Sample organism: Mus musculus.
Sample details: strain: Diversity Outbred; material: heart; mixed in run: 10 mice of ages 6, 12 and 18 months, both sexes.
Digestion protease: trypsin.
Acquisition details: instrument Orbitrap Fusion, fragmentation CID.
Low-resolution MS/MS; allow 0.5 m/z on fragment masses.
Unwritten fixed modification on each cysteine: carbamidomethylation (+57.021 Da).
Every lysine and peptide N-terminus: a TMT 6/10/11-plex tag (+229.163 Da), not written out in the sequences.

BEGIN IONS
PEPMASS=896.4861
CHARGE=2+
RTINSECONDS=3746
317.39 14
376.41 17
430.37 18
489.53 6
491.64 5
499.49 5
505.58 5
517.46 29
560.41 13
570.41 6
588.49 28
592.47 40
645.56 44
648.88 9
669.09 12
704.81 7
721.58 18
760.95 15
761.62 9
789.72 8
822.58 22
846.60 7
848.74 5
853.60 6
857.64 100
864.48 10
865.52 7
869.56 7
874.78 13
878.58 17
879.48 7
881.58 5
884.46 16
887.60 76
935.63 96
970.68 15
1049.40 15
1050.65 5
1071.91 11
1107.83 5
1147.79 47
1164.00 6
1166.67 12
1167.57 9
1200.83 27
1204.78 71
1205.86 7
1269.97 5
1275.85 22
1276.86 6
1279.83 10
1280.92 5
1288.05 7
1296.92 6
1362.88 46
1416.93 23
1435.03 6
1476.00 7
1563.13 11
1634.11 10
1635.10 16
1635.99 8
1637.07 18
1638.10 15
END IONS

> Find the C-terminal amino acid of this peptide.
It is lysine (K).

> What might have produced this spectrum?
SLSAGPDLTESEK (firm)

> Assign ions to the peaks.
317.39 = b1 | 376.41 = y1 | 430.37 = b2 | 489.53 = a3 | 499.49 = b3-H2O | 505.58 = y2 | 517.46 = b3 | 560.41 = a4 | 570.41 = b4-H2O | 588.49 = b4 | 592.47 = y3 | 645.56 = b5 | 721.58 = y4 | 822.58 = y5 | 857.64 = b7 | 887.60 = p-H2O++ | 935.63 = y6 | 970.68 = b8 | 1050.65 = y7 | 1147.79 = y8 | 1200.83 = b10 | 1204.78 = y9 | 1205.86 = y9 iso1 | 1275.85 = y10 | 1276.86 = y10 iso1 | 1362.88 = y11 | 1416.93 = b12 | 1476.00 = y12

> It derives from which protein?
C-Cbl associated protein (Sorbs1, A0A1L7NR63), residues 666 to 678.

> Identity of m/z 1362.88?
The peak at m/z 1362.88 comes from y11, that is, the last 11 residues (SAGPDLTESEK), charge 1+.